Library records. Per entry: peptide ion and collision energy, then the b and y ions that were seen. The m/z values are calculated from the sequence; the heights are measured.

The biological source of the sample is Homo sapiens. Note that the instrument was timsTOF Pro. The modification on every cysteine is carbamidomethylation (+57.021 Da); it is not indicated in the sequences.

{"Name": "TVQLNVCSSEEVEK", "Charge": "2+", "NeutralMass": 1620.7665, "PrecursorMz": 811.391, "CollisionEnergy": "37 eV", "mass": [276.155, 329.182, 375.224, 442.266, 504.266, 556.309, 633.309, 655.377, 720.341, 807.373, 967.404, 1066.472, 1180.515, 1293.599, 1421.658], "rel_int": [400, 718, 294, 436, 465, 290, 257, 184, 469, 783, 877, 542, 999, 555, 188], "ann": ["y2", "b3", "y3", "b4", "y4", "b5", "y5", "b6", "y6", "y7", "y8", "y9", "y10", "y11", "y12"]}

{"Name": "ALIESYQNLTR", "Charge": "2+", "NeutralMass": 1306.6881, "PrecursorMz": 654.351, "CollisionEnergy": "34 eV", "mass": [276.167, 298.213, 389.251, 427.255, 503.294, 514.287, 631.352, 677.350, 794.416, 805.409, 881.448, 1010.490, 1123.574, 1236.658], "rel_int": [148, 212, 129, 103, 352, 230, 152, 148, 224, 136, 999, 783, 346, 184], "ann": ["y2", "b3", "y3", "b4", "y4", "b5", "y5", "b6", "y6", "b7", "y7", "y8", "y9", "y10"]}

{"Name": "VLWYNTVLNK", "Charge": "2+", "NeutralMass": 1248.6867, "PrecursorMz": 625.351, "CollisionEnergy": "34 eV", "mass": [261.156, 374.240, 473.308, 574.356, 688.399, 777.393, 851.462, 1037.542], "rel_int": [985, 594, 999, 533, 668, 594, 709, 837], "ann": ["y2", "y3", "y4", "y5", "y6", "b6", "y7", "y8"]}

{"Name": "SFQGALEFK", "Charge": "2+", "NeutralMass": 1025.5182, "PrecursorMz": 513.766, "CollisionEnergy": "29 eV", "mass": [294.181, 363.166, 423.224, 536.308, 607.345, 664.366, 792.425, 939.493], "rel_int": [975, 339, 928, 399, 541, 642, 999, 595], "ann": ["y2", "b3", "y3", "y4", "y5", "y6", "y7", "y8"]}

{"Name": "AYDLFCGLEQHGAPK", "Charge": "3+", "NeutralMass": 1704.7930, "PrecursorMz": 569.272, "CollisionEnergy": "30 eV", "mass": [350.135, 372.224, 548.764, 610.287, 622.298, 678.840, 736.354, 766.384, 936.490, 1096.520], "rel_int": [999, 615, 615, 457, 715, 522, 854, 337, 390, 450], "ann": ["b3", "y4", "y10^2", "b5", "y11^2", "y12^2", "y13^2", "y7", "y9", "y10"]}

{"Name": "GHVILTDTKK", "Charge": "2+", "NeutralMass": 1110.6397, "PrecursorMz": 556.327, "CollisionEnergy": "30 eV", "mass": [195.088, 275.208, 294.156, 376.255, 407.240, 520.324, 592.330, 705.414, 736.399, 818.498, 917.567], "rel_int": [534, 456, 402, 165, 475, 470, 257, 228, 315, 999, 271], "ann": ["b2", "y2", "b3", "y3", "b4", "b5", "y5", "y6", "b7", "y7", "y8"]}

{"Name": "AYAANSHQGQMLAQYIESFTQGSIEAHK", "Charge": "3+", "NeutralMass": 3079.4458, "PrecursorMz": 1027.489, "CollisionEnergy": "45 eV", "mass": [435.227, 484.251, 514.731, 559.285, 602.801, 636.793, 672.312, 723.865, 741.389, 817.873, 869.448, 970.495, 1028.454, 1117.564, 1159.495, 1183.576], "rel_int": [425, 680, 623, 581, 659, 879, 645, 999, 581, 588, 638, 567, 716, 779, 326, 290], "ann": ["y8^2", "y4", "b10^2", "y10^2", "y11^2", "b12^2", "b13^2", "y13^2", "y7", "b15^2", "y8", "y9", "b10", "y10", "b11", "y21^2"]}

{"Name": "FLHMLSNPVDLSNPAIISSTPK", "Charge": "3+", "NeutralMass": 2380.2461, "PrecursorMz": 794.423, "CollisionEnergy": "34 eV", "mass": [244.166, 345.213, 398.219, 432.245, 457.271, 470.739, 514.293, 519.277, 520.273, 577.787, 632.361, 634.329, 642.343, 677.845, 734.866, 745.445, 783.393, 816.483, 843.418, 870.462, 913.535, 1019.027, 1027.578, 1039.539, 1114.610, 1154.566, 1227.694, 1342.721, 1354.682], "rel_int": [332, 396, 659, 124, 999, 440, 440, 284, 260, 416, 392, 400, 272, 344, 280, 348, 264, 168, 491, 104, 795, 168, 272, 212, 272, 248, 236, 196, 184], "ann": ["y2", "y3", "b3", "y4", "y9^2", "b8^2", "y10^2", "y5", "b9^2", "b10^2", "y6", "b11^2", "b5", "b12^2", "b13^2", "y7", "b14^2", "y8", "b7", "y17^2", "y9", "b19^2", "y10", "b9", "y11", "b10", "y12", "y13", "b12"]}